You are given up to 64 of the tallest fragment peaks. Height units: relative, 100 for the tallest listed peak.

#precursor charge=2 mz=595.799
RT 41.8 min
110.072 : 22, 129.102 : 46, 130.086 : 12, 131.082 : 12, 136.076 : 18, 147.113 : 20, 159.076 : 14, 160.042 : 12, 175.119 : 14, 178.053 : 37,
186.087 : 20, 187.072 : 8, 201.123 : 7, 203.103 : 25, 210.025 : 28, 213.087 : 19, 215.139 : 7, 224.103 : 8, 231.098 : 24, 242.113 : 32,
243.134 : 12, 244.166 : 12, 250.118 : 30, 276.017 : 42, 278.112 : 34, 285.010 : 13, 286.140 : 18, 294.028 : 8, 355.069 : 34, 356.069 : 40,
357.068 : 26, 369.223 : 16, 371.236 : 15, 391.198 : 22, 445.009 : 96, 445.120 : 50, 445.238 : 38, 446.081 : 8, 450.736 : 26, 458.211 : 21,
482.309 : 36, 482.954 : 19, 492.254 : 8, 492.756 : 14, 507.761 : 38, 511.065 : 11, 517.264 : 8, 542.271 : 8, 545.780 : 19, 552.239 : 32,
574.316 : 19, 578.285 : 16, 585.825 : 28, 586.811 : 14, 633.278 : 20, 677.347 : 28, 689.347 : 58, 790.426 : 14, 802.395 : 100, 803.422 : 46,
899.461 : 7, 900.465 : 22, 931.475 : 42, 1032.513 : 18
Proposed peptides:
* ASTELDQDLAK	near certain, 99%
PTMs: none | Formula: C49H83N13O21 | Calculated monoisotopic mass: 1189.5826 Da | Intensity explained: 20% | Cleavages seen: 5 of 10 | Protein: Neurofascin (Nfasc, P97685) | Location: 594-604 | Organism: Rattus norvegicus | Stretches of unproven order: A1-S2, E4-L5, Q7-A10
Identified fragments: 129.10 = y1-H2O, 130.09 = y1-NH3, 131.08 = a2, 147.11 = y1, 159.08 = b2, 201.12 = y2-NH3, 242.11 = b3-H2O, 507.76 = y9-H2O(2+), 574.32 = y5, 689.35 = y6, 931.48 = y8, 1032.51 = y9

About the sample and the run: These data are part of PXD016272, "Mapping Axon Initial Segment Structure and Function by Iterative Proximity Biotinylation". The sample is from Rattus norvegicus. Experimental condition: strain: Sprague-Dawley; material: primary hippocampal neurons; extract: streptavidin pull-down of biotinylated proteins. Digestion was done with trypsin. Fragmentation was carried out by HCD.